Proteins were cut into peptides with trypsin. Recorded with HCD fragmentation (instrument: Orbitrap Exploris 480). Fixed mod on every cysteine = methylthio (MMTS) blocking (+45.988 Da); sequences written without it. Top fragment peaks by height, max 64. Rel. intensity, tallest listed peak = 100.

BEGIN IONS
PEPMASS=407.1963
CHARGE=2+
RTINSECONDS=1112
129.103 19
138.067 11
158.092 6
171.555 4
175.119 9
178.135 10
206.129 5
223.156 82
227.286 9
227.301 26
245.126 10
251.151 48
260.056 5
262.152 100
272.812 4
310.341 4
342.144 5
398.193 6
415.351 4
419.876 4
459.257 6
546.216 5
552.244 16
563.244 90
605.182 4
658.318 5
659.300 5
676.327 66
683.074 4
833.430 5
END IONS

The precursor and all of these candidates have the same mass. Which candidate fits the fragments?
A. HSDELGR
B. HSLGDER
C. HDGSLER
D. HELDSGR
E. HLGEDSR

E, which is HLGEDSR. Count of matched b and y ions: 2 for A, 2 for B, 2 for C, 2 for D and 6 for E.

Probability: 95%
Annotated peaks: 158.092 y(1)-NH3 | 175.119 y(1) | 223.156 a(2) | 245.126 y(2)-NH3 | 251.151 b(2) | 262.152 y(2) | 398.193 prec-H2O^2 | 546.216 y(5)-NH3 | 552.244 b(5) | 563.244 y(5) | 658.318 y(6)-H2O | 659.300 y(6)-NH3 | 676.327 y(6)